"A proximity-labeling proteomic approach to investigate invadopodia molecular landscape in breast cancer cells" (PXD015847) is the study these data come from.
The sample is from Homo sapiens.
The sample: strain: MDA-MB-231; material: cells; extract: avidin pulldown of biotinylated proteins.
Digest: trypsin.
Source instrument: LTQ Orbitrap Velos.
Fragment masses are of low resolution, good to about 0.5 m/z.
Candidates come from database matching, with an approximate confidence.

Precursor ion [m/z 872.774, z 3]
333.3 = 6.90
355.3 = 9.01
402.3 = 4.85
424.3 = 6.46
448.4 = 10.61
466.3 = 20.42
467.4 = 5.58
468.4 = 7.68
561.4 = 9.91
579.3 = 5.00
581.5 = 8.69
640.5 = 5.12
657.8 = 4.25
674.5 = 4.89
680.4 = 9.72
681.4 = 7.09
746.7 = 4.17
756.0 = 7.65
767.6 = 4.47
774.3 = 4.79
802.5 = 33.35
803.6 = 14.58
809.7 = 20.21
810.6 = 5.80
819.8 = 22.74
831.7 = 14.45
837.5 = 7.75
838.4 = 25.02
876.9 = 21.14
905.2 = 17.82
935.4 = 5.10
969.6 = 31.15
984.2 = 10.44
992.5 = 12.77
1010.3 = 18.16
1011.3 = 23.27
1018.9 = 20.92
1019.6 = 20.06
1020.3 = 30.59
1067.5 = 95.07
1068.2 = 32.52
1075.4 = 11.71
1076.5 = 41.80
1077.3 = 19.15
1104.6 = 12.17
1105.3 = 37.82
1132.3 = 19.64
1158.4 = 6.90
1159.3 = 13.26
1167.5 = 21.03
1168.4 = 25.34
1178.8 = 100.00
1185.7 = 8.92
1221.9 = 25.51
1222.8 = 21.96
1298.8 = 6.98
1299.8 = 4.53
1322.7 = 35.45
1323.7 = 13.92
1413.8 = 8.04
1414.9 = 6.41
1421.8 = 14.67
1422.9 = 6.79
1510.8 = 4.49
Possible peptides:
* (+57.02)-LIALLANGEFHSGEQLGETLGM(+15.99)SR (likely)
Precursor neutral mass: 2615.300 Da
Annotation:
b3	355.3
y4	466.3
y4 13C	467.4
b4	468.4
y5-18	561.4
y5	579.3
b5	581.5
y6	680.4
b15^2	819.8
b9-17	935.4
y19^2	1018.9
b19^2	1019.6
b20-18^2 or b20-17^2	1067.5
y20^2	1075.4
b20^2	1076.5
b21^2	1104.6
y22^2	1167.5
b23^2	1221.9